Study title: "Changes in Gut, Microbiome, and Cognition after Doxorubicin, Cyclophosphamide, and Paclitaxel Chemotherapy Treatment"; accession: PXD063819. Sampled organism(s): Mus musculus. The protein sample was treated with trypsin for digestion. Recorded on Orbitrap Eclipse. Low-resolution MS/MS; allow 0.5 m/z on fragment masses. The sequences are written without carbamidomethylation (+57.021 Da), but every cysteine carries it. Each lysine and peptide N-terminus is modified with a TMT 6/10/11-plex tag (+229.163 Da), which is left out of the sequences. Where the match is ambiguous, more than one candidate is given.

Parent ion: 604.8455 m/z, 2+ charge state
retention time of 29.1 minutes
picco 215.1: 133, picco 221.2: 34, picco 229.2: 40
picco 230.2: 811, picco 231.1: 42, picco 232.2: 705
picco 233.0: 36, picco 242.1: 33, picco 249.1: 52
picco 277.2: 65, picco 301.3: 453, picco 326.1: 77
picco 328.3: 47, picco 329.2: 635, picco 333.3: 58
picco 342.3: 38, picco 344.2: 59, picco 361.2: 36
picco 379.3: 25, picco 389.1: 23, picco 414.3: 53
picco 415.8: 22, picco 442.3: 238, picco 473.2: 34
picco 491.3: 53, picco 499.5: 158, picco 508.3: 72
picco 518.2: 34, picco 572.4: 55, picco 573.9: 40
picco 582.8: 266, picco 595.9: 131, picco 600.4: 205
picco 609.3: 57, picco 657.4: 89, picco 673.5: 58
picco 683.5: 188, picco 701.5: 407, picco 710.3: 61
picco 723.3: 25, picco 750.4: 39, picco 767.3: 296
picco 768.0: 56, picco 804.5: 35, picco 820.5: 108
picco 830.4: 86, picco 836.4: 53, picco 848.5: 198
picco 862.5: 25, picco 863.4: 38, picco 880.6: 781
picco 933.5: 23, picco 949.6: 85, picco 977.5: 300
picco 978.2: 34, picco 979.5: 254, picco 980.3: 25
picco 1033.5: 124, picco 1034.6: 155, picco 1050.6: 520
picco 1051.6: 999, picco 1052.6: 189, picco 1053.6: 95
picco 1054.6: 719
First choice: VIGTTFEGR
Posterior probability: 0.99
Modifications: only the fixed ones; Elemental formula: C51[13C]4H90N13[15N]O16; Theoretical neutral mass: 1207.6764 Da; Mass error: +0.1 ppm; Explained intensity: 54%; Bond coverage: 8 of 8; Protein match: Carboxypeptidase B (Cpb1, B2RS76); Position in protein: 142-150; Precursor neutral mass: 1207.676 Da; Stretches of unproven order: none
What each peak is:
picco 215.1: 133 <y2-NH3>, picco 221.2: 34 <unassigned>, picco 229.2: 40 <unassigned>
picco 230.2: 811 <unassigned>, picco 231.1: 42 <unassigned>, picco 232.2: 705 <y2>
picco 233.0: 36 <unassigned>, picco 242.1: 33 <unassigned>, picco 249.1: 52 <unassigned>
picco 277.2: 65 <unassigned>, picco 301.3: 453 <a1>, picco 326.1: 77 <unassigned>
picco 328.3: 47 <unassigned>, picco 329.2: 635 <b1>, picco 333.3: 58 <unassigned>
picco 342.3: 38 <unassigned>, picco 344.2: 59 <y3-NH3>, picco 361.2: 36 <y3>
picco 379.3: 25 <unassigned>, picco 389.1: 23 <unassigned>, picco 414.3: 53 <a2>
picco 415.8: 22 <unassigned>, picco 442.3: 238 <b2>, picco 473.2: 34 <unassigned>
picco 491.3: 53 <y4-NH3>, picco 499.5: 158 <b3>, picco 508.3: 72 <y4>
picco 518.2: 34 <unassigned>, picco 572.4: 55 <a4>, picco 573.9: 40 <unassigned>
picco 582.8: 266 <unassigned>, picco 595.9: 131 <precursor-H2O++>, picco 600.4: 205 <b4>
picco 609.3: 57 <y5>, picco 657.4: 89 <unassigned>, picco 673.5: 58 <a5>
picco 683.5: 188 <b5-H2O>, picco 701.5: 407 <b5>, picco 710.3: 61 <y6>
picco 723.3: 25 <unassigned>, picco 750.4: 39 <y7-NH3>, picco 767.3: 296 <y7>
picco 768.0: 56 <unassigned>, picco 804.5: 35 <unassigned>, picco 820.5: 108 <a6>
picco 830.4: 86 <b6-H2O>, picco 836.4: 53 <unassigned>, picco 848.5: 198 <b6>
picco 862.5: 25 <y8-H2O>, picco 863.4: 38 <unassigned>, picco 880.6: 781 <y8>
picco 933.5: 23 <unassigned>, picco 949.6: 85 <a7>, picco 977.5: 300 <b7>
picco 978.2: 34 <unassigned>, picco 979.5: 254 <unassigned>, picco 980.3: 25 <unassigned>
picco 1033.5: 124 <unassigned>, picco 1034.6: 155 <b8>, picco 1050.6: 520 <unassigned>
picco 1051.6: 999 <unassigned>, picco 1052.6: 189 <unassigned>, picco 1053.6: 95 <unassigned>
picco 1054.6: 719 <unassigned>